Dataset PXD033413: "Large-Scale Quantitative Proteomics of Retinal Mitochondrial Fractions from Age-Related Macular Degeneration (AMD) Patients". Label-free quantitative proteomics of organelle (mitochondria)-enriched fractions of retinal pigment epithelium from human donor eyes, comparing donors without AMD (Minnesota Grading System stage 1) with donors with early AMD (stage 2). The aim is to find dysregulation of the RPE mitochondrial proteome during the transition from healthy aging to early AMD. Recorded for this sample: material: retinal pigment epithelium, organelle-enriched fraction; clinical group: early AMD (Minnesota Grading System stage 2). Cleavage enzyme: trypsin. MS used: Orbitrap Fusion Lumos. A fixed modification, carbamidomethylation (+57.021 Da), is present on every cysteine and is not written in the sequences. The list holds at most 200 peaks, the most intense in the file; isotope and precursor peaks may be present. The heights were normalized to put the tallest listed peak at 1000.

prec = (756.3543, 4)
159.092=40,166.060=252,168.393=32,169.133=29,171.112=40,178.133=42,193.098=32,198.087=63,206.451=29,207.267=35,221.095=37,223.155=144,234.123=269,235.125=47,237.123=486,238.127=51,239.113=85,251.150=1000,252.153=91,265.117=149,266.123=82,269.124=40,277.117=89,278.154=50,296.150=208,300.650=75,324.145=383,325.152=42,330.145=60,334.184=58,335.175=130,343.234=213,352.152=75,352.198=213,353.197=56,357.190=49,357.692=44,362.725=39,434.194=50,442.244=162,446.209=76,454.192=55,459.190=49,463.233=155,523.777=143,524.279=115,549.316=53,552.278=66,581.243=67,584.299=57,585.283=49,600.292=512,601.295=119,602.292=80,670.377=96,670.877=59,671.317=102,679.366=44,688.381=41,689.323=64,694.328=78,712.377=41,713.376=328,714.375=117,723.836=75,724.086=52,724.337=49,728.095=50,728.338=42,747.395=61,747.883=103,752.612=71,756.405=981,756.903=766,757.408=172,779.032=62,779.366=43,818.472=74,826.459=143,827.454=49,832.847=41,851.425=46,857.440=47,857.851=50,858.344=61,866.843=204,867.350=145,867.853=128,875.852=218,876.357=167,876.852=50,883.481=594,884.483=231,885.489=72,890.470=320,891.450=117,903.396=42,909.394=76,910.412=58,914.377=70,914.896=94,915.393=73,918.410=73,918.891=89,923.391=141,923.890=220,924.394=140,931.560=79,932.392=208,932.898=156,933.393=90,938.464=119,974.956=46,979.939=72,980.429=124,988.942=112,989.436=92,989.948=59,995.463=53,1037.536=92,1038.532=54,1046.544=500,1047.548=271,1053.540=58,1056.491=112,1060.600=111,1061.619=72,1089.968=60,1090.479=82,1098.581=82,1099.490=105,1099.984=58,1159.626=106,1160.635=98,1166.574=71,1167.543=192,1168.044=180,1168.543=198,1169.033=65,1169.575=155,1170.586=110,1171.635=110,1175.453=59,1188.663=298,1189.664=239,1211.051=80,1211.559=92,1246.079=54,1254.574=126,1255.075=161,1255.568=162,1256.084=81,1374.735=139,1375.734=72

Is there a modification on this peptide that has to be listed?
None.

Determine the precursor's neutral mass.
The expression (m/z − 1.00728) × 4 evaluates to 3021.388 Da.

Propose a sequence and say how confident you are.
1) IHTYSSPTFCDHCGSLLYGLIHQGMK (confidence 99%)

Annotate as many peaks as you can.
171.11 int. GL; 223.16 a2; 237.12 int. TY-CO; 238.13 int. HQ-CO; 239.11 int. HT; 251.15 b2; 252.15 b2 iso1; 265.12 int. TY; 266.12 int. HQ; 278.15 y2; 300.65 y5^2; 334.18 b3-H2O; 335.18 y3; 352.15 int. TYS; 352.20 b3; 357.19 y6^2; 357.69 y6^2 iso1; 442.24 y8^2; 446.21 y4-NH3; 463.23 y4; 523.78 y9^2; 524.28 y9^2 iso1; 600.29 y5; 601.30 y5 iso1; 671.32 b6-H2O; 689.32 b6; 713.38 y6; 714.38 y6 iso1; 826.46 y7; 866.84 b15-H2O^2; 867.35 b15-H2O^2 iso1; 867.85 b15-H2O^2 iso2; 875.85 b15^2; 876.36 b15^2 iso1; 876.85 b15^2 iso2; 883.48 y8; 884.48 y8 iso1; 885.49 y8 iso2; 923.39 b16-H2O^2; 923.89 b16-H2O^2 iso1; 924.39 b16-H2O^2 iso2; 932.39 b16^2; 932.90 b16^2 iso1; 933.39 b16^2 iso2; 988.94 b17^2; 989.44 b17^2 iso1; 1046.54 y9; 1047.55 y9 iso1; 1089.97 b19-H2O^2; 1090.48 b19-H2O^2 iso1; 1159.63 y10; 1160.64 y10 iso1; 1167.54 y20^2; 1168.04 y20^2 iso1; 1168.54 y20^2 iso2; 1211.05 y21^2; 1211.56 y21^2 iso1; 1254.57 y22^2; 1255.08 y22^2 iso1; 1255.57 y22^2 iso2
Likely co-fragmented peptide: HWQEITFNLPVK [z=2] - 324.15 b2; 343.23 y3; 581.24 b4; 694.33 b5; 818.47 y7; 931.56 y8; 1056.49 b8; 1060.60 y9; 1169.58 b9; 1188.66 y10; 1374.74 y11